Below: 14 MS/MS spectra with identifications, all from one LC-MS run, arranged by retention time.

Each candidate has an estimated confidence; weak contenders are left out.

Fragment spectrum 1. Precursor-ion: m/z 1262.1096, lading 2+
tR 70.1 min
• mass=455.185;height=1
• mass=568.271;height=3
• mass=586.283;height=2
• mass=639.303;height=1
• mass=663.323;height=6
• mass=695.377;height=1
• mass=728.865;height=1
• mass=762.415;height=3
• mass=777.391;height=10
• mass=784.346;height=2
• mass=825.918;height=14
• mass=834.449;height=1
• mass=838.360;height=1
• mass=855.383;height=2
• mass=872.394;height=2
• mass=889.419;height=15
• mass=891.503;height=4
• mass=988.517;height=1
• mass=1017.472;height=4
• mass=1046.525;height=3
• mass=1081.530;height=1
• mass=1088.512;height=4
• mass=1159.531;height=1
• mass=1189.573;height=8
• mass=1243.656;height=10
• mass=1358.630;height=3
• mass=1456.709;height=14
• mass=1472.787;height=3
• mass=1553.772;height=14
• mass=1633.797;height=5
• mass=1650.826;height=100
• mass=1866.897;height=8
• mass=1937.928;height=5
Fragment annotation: 1650.826: y15, 889.419: y7, 825.918: y15++, 1456.709: y13, 1553.772: y14, 777.391: y14++, 1189.573: y10, 1866.897: y17, 663.323: y5, 1937.928: y18, 1633.797: y15-NH3, 1088.512: y9, 1017.472: y8, 568.271: b5-H2O, 586.283: b5, 855.383: b8-H2O, 872.394: y7-NH3, 639.303: b6-H2O, 455.185: b4-H2O, 728.865: y13++
Peptide matches:
  ETQNLASEPPPGITAQPEPNNYR, probability 90%

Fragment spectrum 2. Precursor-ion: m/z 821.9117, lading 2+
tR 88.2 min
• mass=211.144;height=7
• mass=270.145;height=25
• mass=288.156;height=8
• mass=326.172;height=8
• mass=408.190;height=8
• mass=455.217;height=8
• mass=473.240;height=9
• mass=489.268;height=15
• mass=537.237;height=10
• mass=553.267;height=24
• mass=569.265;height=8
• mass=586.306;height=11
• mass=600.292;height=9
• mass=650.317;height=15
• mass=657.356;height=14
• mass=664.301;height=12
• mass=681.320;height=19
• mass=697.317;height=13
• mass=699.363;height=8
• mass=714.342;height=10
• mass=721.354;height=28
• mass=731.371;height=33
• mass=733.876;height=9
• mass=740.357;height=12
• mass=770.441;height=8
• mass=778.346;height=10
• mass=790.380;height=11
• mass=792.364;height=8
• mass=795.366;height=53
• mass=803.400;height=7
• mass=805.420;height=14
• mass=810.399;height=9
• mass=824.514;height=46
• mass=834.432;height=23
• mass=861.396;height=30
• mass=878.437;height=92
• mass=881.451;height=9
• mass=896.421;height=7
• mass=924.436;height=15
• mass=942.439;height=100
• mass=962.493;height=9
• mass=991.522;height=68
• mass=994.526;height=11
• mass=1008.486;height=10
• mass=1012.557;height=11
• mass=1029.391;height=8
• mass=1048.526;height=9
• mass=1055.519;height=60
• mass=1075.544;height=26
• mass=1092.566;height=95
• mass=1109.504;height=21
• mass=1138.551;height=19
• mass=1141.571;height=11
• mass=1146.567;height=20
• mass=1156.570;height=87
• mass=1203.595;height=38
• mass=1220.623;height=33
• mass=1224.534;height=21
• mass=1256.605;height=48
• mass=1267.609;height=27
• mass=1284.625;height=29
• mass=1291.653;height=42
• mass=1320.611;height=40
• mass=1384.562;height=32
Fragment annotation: 942.439: y8, 1092.566: y10-CH4SO, 878.437: y8-CH4SO, 1156.570: y10, 991.522: y9-CH4SO, 1055.519: y9, 795.366: y7, 731.371: y7-CH4SO, 1220.623: y11-CH4SO, 1284.625: y11, 1267.609: y11-NH3, 270.145: b3-H2O, 553.267: y5, 681.320: y6, 1138.551: y10-H2O, 489.268: y5-CH4SO, 924.436: y8-H2O, 664.301: y6-NH3, 778.346: y7-NH3, 962.493: b9, 288.156: b3
Peptide matches:
  STVAQTLFNQGM[Oxidation]TTK, probability 99%
Another precursor seems to contribute: LPIDENQLALEM[Oxidation]NK (2+), giving 211.144: b2, 408.190: y3, 537.237: y4, 650.317: y5, 721.354: y6, 810.399: b7, 994.526: b9, 1320.611: y11

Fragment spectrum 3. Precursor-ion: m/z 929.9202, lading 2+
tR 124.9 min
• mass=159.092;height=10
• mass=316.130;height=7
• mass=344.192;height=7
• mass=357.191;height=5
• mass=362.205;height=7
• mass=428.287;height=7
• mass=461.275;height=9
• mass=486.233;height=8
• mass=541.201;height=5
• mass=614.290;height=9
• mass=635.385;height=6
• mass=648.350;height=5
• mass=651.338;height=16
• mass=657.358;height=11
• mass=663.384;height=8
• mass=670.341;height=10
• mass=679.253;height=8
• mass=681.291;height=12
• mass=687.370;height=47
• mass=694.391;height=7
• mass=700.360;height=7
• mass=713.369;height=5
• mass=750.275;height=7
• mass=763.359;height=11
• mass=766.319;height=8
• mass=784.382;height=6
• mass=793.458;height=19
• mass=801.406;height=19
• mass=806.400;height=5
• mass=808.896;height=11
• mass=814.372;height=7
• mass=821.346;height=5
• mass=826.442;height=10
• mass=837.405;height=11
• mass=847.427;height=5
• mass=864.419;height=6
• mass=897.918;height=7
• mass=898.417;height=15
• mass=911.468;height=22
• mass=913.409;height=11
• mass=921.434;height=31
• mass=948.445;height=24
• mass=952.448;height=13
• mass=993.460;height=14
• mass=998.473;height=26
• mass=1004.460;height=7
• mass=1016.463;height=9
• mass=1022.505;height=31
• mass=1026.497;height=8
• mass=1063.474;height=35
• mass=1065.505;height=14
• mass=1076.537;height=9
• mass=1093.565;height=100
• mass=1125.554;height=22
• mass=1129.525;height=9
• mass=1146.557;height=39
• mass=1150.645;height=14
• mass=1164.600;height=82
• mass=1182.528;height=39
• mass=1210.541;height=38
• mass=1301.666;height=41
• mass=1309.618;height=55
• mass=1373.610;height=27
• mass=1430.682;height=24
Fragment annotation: 687.370: y6, 1210.541: y10, 1063.474: y9, 1373.610: y11, 948.445: y8, 801.406: y7, 898.417: precursor-CH4SO++ iso1, 670.341: y6-NH3, 159.092: immonium W, 461.275: y4, 486.233: b4, 897.918: precursor-CH4SO++, 362.205: y3, 344.192: y3-H2O, 784.382: y7-NH3, 357.191: b3
Peptide matches:
  VAWEYFDM[Oxidation]NPEVQSK, probability 99%

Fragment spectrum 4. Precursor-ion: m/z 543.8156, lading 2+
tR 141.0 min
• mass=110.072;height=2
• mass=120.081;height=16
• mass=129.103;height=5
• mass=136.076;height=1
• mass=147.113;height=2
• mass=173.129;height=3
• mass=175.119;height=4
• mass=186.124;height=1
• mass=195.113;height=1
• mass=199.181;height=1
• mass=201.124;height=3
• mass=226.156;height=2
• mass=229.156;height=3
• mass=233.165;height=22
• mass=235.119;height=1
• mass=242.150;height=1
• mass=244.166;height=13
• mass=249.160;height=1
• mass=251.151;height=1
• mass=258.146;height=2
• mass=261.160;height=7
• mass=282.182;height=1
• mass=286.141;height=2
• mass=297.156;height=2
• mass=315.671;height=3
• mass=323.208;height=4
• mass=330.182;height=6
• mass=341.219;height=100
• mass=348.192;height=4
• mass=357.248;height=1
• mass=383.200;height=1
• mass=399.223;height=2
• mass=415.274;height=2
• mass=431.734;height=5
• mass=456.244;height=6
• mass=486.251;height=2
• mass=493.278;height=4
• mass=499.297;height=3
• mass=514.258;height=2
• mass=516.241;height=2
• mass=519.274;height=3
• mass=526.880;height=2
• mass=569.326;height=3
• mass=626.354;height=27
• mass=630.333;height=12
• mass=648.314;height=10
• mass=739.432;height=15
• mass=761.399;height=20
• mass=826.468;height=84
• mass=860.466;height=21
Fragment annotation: 341.219: y3, 826.468: y8, 626.354: y6, 233.165: a2, 120.081: immonium F, 739.432: y7, 244.166: y2, 261.160: b2, 330.182: b3-H2O, 456.244: y4, 129.103: y1-H2O, 348.192: b3, 323.208: y3-H2O, 201.124: int LS, 173.129: int LS-CO, 569.326: y5, 226.156: y2-H2O, 147.113: y1, 286.141: int GID, 258.146: int SLG, 399.223: int LGID, 195.113: int PP
Peptide matches:
  FLSLGIDPPK, probability 99%

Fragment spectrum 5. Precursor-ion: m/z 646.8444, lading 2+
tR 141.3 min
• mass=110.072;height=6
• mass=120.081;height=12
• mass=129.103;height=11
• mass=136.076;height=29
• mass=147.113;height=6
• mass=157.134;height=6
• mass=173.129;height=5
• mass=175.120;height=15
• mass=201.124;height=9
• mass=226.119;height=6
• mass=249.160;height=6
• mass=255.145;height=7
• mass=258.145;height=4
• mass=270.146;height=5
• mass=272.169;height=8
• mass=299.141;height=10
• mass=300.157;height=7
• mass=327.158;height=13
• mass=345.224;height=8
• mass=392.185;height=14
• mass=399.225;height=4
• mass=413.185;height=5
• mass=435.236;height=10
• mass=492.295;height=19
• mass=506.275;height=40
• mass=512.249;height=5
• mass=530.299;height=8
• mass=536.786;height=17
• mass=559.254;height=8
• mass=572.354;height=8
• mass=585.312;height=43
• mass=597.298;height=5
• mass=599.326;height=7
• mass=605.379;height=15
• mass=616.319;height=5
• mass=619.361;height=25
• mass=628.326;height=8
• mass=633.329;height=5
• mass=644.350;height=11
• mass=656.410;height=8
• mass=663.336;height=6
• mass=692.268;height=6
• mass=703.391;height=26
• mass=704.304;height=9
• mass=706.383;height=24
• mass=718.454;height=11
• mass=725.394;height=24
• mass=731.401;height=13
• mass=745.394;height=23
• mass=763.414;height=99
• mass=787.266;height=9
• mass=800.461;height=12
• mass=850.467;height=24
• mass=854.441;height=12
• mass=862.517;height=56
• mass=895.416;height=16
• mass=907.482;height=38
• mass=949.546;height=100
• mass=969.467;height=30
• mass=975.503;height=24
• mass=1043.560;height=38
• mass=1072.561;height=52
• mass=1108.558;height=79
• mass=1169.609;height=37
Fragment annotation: 1108.558: y10, 907.482: y8, 703.391: y6, 850.467: y7, 175.120: y1, 120.081: immonium F, 704.304: b7-NH3, 345.224: y3, 572.354: y5, 157.134: a2
Peptide matches:
  AISNGFMNLAVR, probability 99%
Another precursor seems to contribute: YGYGGC[Carbamidomethyl]EYNLGSLAYPR (3+), giving 272.169: y2, 435.236: y3, 506.275: y4, 619.361: y5, 763.414: y7

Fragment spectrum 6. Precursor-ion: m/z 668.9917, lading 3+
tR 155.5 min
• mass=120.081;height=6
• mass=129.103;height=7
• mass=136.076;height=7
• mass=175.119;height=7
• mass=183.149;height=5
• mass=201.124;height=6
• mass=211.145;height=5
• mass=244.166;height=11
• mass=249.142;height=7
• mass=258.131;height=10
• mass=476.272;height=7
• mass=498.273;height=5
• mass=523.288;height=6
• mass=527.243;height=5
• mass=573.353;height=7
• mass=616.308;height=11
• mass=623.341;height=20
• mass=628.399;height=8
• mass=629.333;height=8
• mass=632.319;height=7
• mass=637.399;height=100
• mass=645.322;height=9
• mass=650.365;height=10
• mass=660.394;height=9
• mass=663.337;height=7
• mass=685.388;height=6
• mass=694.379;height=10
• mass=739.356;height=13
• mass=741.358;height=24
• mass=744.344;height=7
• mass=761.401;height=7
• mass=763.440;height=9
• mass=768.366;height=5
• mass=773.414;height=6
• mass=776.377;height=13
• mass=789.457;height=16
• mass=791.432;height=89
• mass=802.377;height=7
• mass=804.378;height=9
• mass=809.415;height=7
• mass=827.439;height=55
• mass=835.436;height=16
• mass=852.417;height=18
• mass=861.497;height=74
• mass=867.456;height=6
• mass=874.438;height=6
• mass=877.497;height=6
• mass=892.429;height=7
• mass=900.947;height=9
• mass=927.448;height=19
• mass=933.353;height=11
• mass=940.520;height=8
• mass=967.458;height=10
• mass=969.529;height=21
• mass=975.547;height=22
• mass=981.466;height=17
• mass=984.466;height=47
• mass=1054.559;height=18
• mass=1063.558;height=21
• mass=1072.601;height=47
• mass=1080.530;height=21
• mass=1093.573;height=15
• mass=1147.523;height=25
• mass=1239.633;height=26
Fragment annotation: 791.432: y7, 1072.601: y10, 975.547: y9, 623.341: y5, 933.353: b8, 694.379: y6, 645.322: int PAFSIE, 129.103: y1-H2O, 476.272: y4, 773.414: y7-H2O, 120.081: immonium F
Peptide matches:
  DSLC[Carbamidomethyl]EQEAPLAPAFSIEK, probability 90%

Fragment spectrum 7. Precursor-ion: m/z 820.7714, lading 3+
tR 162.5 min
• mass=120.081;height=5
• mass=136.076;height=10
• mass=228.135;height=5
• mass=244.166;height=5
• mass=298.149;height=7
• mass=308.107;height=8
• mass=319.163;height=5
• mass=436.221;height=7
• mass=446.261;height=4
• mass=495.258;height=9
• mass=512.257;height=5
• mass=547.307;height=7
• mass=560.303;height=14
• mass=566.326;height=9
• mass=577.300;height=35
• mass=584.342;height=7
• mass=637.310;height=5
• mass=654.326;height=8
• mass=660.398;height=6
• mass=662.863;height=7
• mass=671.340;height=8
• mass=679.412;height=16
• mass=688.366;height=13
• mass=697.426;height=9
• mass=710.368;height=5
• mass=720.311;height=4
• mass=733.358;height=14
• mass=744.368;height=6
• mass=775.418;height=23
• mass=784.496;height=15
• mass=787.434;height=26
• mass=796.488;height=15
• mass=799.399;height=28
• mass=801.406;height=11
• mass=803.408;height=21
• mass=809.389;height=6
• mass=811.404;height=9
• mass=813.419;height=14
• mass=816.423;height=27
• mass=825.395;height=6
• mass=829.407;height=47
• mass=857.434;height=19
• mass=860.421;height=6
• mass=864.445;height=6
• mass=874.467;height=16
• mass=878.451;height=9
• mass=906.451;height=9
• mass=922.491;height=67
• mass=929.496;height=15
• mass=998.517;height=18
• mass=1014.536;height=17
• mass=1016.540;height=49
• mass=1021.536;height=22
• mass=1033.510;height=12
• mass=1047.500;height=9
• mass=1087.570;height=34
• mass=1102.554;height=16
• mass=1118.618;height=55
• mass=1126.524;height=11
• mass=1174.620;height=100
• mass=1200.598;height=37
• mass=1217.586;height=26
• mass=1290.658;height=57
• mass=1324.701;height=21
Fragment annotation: 1174.620: y11, 1016.540: y9, 1087.570: y10, 799.399: y7-NH3, 816.423: y7, 998.517: y9-H2O, 679.412: b7-H2O, 796.488: b8, 929.496: y8, 560.303: y5, 688.366: y6, 566.326: b6-H2O, 697.426: b7, 671.340: y6-NH3, 584.342: b6, 319.163: y3
Peptide matches:
  QLATGLIVGGTSSTSASLQQQLDGK, probability 90%

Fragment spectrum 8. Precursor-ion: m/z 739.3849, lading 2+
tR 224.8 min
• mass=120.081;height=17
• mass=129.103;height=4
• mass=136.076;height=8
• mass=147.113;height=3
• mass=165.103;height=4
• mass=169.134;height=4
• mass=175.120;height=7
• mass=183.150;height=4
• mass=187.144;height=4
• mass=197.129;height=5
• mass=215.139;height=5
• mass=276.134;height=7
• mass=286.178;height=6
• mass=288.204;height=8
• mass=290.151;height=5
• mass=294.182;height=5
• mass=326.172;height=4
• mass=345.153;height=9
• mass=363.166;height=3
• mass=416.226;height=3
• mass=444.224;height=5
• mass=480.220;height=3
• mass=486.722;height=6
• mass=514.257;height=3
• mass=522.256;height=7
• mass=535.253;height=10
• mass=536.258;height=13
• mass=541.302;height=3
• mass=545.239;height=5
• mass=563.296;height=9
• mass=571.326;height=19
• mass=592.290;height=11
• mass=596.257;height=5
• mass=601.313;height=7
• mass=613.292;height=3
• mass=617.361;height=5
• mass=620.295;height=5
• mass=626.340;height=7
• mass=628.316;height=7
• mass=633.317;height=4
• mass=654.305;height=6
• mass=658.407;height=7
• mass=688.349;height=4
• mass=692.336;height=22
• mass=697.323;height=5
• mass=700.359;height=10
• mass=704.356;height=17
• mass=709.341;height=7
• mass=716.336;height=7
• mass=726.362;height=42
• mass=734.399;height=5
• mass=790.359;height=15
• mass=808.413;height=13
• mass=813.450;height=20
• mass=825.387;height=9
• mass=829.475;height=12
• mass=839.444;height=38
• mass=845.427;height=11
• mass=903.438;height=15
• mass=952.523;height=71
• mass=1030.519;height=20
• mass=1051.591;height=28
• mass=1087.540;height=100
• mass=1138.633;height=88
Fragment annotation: 1138.633: y10-CH4SO, 952.523: y8-CH4SO, 726.362: y6-CH4SO, 839.444: y7-CH4SO, 1051.591: y9-CH4SO, 120.081: immonium F, 790.359: y6, 903.438: y7, 345.153: b3-H2O, 563.296: y5-CH4SO, 136.076: immonium Y, 276.134: b2, 175.120: y1, 444.224: b4-H2O, 480.220: y4, 416.226: y4-CH4SO, 363.166: b3
Peptide matches:
  FQSVLIYFASM[Oxidation]R, probability 90%

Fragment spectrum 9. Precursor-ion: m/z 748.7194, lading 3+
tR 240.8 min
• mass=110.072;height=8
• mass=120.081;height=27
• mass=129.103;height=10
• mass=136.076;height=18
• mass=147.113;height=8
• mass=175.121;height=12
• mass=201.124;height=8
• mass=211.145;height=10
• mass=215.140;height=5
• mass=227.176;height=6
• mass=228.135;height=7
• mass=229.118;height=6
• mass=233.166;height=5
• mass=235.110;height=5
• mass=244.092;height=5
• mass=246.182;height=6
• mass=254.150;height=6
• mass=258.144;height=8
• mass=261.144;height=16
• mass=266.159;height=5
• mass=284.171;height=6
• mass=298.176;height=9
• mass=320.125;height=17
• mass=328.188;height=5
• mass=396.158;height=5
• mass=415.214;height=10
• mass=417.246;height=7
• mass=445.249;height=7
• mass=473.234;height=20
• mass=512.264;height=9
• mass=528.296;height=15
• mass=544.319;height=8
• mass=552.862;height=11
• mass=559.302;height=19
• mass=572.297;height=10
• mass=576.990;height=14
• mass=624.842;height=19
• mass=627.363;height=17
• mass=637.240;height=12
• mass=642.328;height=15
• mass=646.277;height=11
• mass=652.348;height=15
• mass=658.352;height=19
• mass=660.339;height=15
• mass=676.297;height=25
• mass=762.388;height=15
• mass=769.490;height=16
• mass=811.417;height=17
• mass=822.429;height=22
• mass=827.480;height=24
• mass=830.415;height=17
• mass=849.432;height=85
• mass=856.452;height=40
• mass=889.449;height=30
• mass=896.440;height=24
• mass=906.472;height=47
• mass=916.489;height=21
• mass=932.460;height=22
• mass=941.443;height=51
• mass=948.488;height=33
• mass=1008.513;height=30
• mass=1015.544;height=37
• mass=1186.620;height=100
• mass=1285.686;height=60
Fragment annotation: 1186.620: y11, 1285.686: y12, 941.443: b10-H2O, 1015.544: y9, 120.081: immonium F, 827.480: y7, 627.363: y5, 528.296: y4, 415.214: y3, 129.103: y1-H2O, 298.176: int PLS, 147.113: y1, 110.072: immonium H, 284.171: y2, 266.159: y2-H2O, 244.092: b3
Peptide matches:
  GGEGDPLSFVVGNSTTVVLMHK, probability 90%

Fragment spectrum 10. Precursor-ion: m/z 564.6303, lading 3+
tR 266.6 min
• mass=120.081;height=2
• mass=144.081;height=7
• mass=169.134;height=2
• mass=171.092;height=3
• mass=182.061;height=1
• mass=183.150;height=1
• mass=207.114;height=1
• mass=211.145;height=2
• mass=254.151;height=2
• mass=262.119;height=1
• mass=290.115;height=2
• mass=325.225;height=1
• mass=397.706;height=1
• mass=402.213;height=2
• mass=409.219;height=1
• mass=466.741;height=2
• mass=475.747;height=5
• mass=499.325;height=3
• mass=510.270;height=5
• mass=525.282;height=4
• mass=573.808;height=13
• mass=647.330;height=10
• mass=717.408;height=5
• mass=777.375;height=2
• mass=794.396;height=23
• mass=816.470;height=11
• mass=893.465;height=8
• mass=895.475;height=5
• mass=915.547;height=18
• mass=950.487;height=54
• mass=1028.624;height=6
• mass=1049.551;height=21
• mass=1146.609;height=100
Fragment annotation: 1146.609: b10, 1049.551: y8, 573.808: b10++, 893.465: y7, 895.475: b8-NH3, 525.282: y8++, 120.081: immonium F, 409.219: y3
Peptide matches:
  NLGRDSRIFSHFSR, probability 90%

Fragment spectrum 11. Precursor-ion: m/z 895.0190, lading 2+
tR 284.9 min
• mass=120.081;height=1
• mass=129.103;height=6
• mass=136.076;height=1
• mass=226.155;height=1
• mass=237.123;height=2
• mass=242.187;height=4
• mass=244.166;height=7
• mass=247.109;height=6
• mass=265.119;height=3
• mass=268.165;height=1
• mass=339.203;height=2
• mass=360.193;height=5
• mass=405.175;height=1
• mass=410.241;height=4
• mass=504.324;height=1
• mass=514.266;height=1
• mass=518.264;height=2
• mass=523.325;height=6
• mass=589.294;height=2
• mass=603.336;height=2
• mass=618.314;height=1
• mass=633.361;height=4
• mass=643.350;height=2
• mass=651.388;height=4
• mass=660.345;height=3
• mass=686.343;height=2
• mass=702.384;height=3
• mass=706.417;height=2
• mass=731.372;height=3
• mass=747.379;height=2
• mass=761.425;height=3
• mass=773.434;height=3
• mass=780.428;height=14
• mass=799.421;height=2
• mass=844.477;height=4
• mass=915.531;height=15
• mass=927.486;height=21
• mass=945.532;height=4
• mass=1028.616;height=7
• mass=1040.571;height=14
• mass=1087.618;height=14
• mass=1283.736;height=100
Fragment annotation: 1283.736: y12, 915.531: b9, 1087.618: y10, 1028.616: b10, 244.166: y2, 129.103: y1-H2O, 523.325: int PVAAAL, 247.109: b2-H2O, 360.193: b3-H2O, 633.361: y5, 242.187: int LK, 410.241: int PVAAA, 945.532: y8, 265.119: b2, 773.434: b14++, 761.425: y6, 706.417: y13++, 643.350: b12++, 518.264: int LQEF, 339.203: int PVAA, 237.123: a2, 268.165: int PVA, 405.175: int QEF, 120.081: immonium F, 504.324: y4, 226.155: y2-H2O, 136.076: immonium Y
Peptide matches:
  YTLKPVAAALQEFLPK, probability 99%

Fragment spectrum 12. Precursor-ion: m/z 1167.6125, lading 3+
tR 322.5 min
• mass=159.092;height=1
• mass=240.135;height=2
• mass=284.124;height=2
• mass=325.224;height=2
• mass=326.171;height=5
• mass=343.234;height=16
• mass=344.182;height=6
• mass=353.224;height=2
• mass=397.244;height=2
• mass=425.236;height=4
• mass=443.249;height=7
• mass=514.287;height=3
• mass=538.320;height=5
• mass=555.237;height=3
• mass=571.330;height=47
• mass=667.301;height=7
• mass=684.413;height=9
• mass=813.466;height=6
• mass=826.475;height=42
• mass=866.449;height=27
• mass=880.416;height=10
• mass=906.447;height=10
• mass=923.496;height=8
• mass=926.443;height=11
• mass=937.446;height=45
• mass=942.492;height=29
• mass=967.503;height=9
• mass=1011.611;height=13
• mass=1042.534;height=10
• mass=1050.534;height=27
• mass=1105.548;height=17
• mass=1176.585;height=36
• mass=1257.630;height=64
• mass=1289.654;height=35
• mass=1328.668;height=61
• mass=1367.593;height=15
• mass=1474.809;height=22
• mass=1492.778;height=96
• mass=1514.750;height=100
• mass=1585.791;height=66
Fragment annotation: 1514.750: y13, 1492.778: b15, 1585.791: y14, 1257.630: y11, 1328.668: y12, 571.330: y5, 826.475: b8, 1289.654: y25++, 942.492: y8, 866.449: b18++, 343.234: y3, 684.413: y6, 443.249: b4, 813.466: y7, 344.182: b3, 326.171: b3-H2O, 538.320: b5-H2O, 425.236: b4-H2O, 240.135: int PAA, 284.124: int DPA, 325.224: y3-H2O, 159.092: immonium W
Peptide matches:
  ETLVIGGRPPGNVSDPAALAAWADTVEELPMPVK, probability 90%

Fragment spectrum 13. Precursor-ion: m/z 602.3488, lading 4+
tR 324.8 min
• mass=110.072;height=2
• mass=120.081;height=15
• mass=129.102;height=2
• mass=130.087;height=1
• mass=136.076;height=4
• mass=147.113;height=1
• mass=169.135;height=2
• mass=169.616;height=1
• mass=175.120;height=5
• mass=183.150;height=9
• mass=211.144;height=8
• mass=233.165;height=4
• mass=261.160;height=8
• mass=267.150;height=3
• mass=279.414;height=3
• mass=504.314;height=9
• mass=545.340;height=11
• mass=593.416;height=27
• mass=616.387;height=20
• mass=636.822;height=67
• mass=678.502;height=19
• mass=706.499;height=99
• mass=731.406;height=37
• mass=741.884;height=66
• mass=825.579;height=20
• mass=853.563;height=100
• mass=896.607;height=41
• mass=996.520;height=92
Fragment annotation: 853.563: b7, 706.499: b6, 996.520: y10, 636.822: y12++, 741.884: y14++, 731.406: y7, 593.416: b5, 616.387: y6, 678.502: a6, 120.081: immonium F, 545.340: y5, 183.150: int PL-CO, 261.160: int LF, 211.144: int PL, 175.120: y1, 233.165: int LF-CO, 110.072: immonium H
Peptide matches:
  LLRPLLFAPLFEAGHDASGILR, probability 90%

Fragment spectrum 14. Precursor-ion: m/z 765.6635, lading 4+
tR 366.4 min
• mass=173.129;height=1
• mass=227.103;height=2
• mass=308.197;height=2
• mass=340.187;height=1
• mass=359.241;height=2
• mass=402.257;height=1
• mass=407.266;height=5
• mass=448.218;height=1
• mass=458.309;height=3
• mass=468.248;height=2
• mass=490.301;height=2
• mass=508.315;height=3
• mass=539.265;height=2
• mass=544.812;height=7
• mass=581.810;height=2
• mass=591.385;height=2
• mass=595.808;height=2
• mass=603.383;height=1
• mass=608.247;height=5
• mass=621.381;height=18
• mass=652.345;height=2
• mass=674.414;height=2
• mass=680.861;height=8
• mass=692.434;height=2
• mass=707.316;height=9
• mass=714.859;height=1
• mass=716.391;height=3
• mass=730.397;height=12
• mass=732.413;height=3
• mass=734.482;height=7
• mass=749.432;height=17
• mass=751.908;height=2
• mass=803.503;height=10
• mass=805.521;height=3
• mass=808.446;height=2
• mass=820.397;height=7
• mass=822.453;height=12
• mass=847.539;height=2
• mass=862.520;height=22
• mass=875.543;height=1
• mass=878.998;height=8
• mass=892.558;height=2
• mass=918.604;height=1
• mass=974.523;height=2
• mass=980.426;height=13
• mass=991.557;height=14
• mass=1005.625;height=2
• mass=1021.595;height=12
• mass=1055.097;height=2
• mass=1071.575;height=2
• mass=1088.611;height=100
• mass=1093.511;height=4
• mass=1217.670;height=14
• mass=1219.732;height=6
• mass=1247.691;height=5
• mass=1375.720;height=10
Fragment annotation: 980.426: y8, 822.453: b15++, 730.397: b13++, 707.316: y6, 680.861: b12++, 878.998: b16++, 820.397: y7, 608.247: y5, 1093.511: y9, 595.808: b10++, 539.265: b9++, 652.345: b11++, 448.218: y4
Peptide matches:
  GNLLYNHQHIIGVALLPILC[Carbamidomethyl]LVC[Carbamidomethyl]GESR, probability 99%

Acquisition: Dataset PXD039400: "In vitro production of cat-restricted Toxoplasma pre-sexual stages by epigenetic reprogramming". Organisms in this study: Homo sapiens and Toxoplasma gondii RH. Sample details: strain: RH AP2XII-1 mAID / AP2XI-2 mAID; material: infected human foreskin fibroblast cells; genotype: AP2XII-1 and AP2XI-2 conditional double knockdown (auxin-inducible degron); treatment: indole-3-acetic acid (AP2 depletion); time: 48 h; medium: DMEM with 10% fetal bovine serum. The proteins had been digested by trypsin. Source instrument: Q Exactive HF.